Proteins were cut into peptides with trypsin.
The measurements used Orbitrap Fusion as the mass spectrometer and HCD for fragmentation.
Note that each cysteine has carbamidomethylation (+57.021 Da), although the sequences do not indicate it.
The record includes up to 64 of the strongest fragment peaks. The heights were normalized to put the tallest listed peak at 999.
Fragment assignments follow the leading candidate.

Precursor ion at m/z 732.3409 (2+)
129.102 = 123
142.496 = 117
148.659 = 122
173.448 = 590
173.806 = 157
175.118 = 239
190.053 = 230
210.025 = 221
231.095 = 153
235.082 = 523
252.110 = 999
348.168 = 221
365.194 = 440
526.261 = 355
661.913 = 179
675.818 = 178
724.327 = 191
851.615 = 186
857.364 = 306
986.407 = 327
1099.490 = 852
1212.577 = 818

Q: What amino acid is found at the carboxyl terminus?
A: R = arginine.

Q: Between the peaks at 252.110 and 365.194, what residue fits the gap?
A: Gap 113.084: leucine or isoleucine (L/I), residue mass 113.084.

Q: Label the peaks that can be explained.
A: y1 175.118; b2-NH3 235.082; b2 252.110; b3-NH3 348.168; b3 365.194; y4 526.261; y7 857.364; y8 986.407; y9 1099.490; y10 1212.577

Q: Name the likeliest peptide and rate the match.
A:
1) NHLLESEDSYTR (0.99)